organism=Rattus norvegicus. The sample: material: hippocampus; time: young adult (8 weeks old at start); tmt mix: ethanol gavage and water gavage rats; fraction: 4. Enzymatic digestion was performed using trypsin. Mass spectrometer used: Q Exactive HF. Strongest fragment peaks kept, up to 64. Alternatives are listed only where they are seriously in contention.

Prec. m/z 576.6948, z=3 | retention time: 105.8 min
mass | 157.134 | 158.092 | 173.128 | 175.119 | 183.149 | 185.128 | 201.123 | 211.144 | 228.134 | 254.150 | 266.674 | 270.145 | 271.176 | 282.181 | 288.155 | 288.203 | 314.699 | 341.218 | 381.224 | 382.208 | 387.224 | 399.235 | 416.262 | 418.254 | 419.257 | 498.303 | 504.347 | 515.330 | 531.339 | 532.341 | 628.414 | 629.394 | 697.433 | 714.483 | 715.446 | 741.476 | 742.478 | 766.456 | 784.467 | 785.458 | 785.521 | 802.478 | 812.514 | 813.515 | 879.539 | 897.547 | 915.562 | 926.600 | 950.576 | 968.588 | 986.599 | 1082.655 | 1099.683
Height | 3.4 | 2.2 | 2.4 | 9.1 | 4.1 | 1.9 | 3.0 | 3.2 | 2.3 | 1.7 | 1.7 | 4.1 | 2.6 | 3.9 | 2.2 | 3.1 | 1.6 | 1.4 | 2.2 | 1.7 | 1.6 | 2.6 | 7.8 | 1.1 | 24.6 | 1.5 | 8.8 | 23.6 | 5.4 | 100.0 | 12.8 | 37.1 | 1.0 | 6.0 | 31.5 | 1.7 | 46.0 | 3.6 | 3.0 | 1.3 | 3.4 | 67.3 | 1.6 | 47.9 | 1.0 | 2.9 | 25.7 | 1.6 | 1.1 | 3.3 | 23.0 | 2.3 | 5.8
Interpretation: (tmtpro)-NLPLALSSLVQLR (very high)
PTMs: a TMTpro tag on the N-terminus; Formula: C72[13C]7H139N19[15N]2O21; Calculated monoisotopic mass: 1727.0630 Da; Backbone bonds with an ion: 12 of 12; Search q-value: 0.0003; Protein's organism: Rattus norvegicus; Residues whose order the peaks leave open: none
What each peak is: 175.119 (y(1)); 288.203 (y(2)); 416.262 (y(3)); 515.330 (y(4)); 628.414 (y(5)); 715.446 (y(6)); 802.478 (y(7)); 915.562 (y(8)); 986.599 (y(9)); 1099.683 (y(10)); 419.257 (b(1)); 532.341 (b(2)); 629.394 (b(3)); 742.478 (b(4)); 813.515 (b(5)); 926.600 (b(6)); 158.092 (y(1)-NH3); 271.176 (y(2)-NH3); 399.235 (y(3)-NH3); 498.303 (y(4)-NH3); 697.433 (y(6)-H2O); 784.467 (y(7)-H2O); 785.458 (y(7)-NH3); 897.547 (y(8)-H2O); 968.588 (y(9)-H2O); 1082.655 (b(8)-H2O); 504.347 (a(2)); 714.483 (a(4)); 785.521 (a(5)); 157.134 (internal-LA-CO); 173.128 (internal-LS-CO); 183.149 (internal-LP-CO); 185.128 (internal-LA); 201.123 (internal-LS); 211.144 (internal-LP); 228.134 (internal-VQ); 270.145 (internal-LSS-H2O); 282.181 (internal-PLA); 288.155 (internal-LSS); 341.218 (internal-LVQ); 387.224 (internal-SSLV)